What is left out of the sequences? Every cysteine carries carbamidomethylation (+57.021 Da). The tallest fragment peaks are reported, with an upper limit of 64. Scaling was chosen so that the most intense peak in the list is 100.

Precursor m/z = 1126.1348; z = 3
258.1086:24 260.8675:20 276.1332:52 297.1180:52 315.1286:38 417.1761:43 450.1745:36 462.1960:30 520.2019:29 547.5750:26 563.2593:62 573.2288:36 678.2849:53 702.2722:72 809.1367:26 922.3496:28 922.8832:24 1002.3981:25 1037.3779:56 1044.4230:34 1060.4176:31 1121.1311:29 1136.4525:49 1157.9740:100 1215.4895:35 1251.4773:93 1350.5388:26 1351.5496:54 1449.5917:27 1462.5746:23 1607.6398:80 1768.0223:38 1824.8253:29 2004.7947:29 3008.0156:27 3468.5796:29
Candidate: QADFQEIDDPVDCHVEQVDVDEDDICDR
How sure: 0.99
Modified residues: only the fixed ones | Molecular formula: C137H206N38O58S2 | Bond coverage: 14 of 27 | Source protein: Calpain-2 catalytic subunit (LOC115597147, A0A671YMV5) | Protein's organism: Sparus aurata | Precursor neutral mass: 3375.383 Da | Residues the ladder does not order: Q1-D3, Q5-D8, P10-D12, C13-V15, E16-Q17, E22-D23, C26-R28
Explained peaks: int(QE) 258.1086, int(FQ) 276.1332, b3-H2O 297.1180, b3 315.1286, y3 450.1745, b4 462.1960, int(DFQE) 520.2019, y4 563.2593, b5-NH3 573.2288, y5 678.2849, b6-NH3 702.2722, y7 922.3496, y16^2 1002.3981, y8 1037.3779, b9-H2O 1044.4230, y9 1136.4525, y19^2 1157.9740, y20^2 1215.4895, y10 1251.4773, y11 1350.5388, y24-NH3^2 1449.5917, y13 1607.6398

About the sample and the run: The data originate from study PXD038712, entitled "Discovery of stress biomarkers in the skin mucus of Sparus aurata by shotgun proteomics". The biological material was derived from Sparus aurata. Experimental condition: material: skin mucus; treatment: hypoxia. The protease used was trypsin. These spectra were measured on Q Exactive.